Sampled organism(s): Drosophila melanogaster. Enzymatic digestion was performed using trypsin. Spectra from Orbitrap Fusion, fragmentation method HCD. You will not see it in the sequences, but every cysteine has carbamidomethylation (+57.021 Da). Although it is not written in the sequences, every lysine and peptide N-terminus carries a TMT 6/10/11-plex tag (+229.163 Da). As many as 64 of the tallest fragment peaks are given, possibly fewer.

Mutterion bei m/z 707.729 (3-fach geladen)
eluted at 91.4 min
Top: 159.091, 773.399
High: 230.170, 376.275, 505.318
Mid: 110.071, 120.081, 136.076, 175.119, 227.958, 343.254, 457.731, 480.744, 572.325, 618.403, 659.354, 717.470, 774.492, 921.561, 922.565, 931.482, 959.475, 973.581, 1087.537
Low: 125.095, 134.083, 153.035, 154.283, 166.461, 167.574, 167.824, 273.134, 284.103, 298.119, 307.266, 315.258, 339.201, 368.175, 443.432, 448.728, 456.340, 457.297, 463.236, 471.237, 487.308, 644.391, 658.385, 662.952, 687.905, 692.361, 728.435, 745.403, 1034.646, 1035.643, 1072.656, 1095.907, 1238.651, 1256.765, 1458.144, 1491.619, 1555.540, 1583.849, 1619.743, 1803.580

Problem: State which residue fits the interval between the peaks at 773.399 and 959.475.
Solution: Observed difference: 186.076. Matching residue: tryptophan (W). Residue mass: 186.079.

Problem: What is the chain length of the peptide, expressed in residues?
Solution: A total of 15 residues.

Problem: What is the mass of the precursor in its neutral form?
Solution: The calculation (m/z − 1.00728) × 3 returns 2120.165 Da.

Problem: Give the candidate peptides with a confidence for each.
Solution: GGIDSNWQIFGVLEK (99%)

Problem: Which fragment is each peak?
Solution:
m/z 120.081: imm(F)
m/z 159.091: imm(W)
m/z 230.170: tag ion
m/z 376.275: y1+
m/z 457.297: b3+
m/z 487.308: y2-H2O+
m/z 505.318: y2+
m/z 572.325: b4+
m/z 618.403: y3+
m/z 659.354: b5+
m/z 717.470: y4+
m/z 745.403: a6+
m/z 773.399: b6+
m/z 774.492: y5+
m/z 921.561: y6+
m/z 931.482: a7+
m/z 959.475: b7+
m/z 1034.646: y7+
m/z 1035.643: y7+ 13C
m/z 1087.537: b8+